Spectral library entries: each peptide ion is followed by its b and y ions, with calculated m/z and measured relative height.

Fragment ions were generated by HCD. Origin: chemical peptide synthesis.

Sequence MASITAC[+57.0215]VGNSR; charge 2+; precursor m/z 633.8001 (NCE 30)
175.119   18 [y1+]
203.085   18 [b2+]
262.151   3 [y2+]
290.117   20 [b3+]
376.194   4 [y3+]
433.215   27 [y4+]
532.284   17 [y5+]
692.314   34 [y6+]
763.352   47 [y7+]
864.399   100 [y8+]
977.483   11 [y9+]
1064.515   29 [y10+]

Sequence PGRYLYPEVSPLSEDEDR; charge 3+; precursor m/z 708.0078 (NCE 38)
155.081   11 [b2+]
175.119   90 [y1+]
290.146   26 [y2+]
311.183   10 [b3+]
375.700   17 [b6++]
419.188   44 [y3+]
424.227   23 [b7++]
474.246   9 [b4+]
480.717   16 [y8++]
488.748   25 [b8++]
534.215   22 [y4+]
587.330   31 [b5+]
663.258   16 [y5+]
847.446   6 [b7+]
863.374   50 [y7+]
960.427   100 [y8+]
976.489   94 [b8+]
1047.459   48 [y9+]
1075.557   12 [b9+]
1146.527   14 [y10+]
1162.589   7 [b10+]

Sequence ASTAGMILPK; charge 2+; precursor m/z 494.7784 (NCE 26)
147.113   7 [y1+]
159.076   17 [b2+]
244.166   63 [y2+]
260.124   4 [b3+]
301.191   1 [y5++]
331.161   3 [b4+]
357.250   16 [y3+]
365.220   10 [y7++]
388.183   1 [b5+]
415.744   17 [y8++]
459.260   3 [y9++]
470.334   11 [y4+]
519.223   2 [b6+]
601.374   14 [y5+]
632.307   2 [b7+]
658.396   100 [y6+]
729.433   66 [y7+]
745.391   1 [b8+]
830.480   39 [y8+]
917.512   5 [y9+]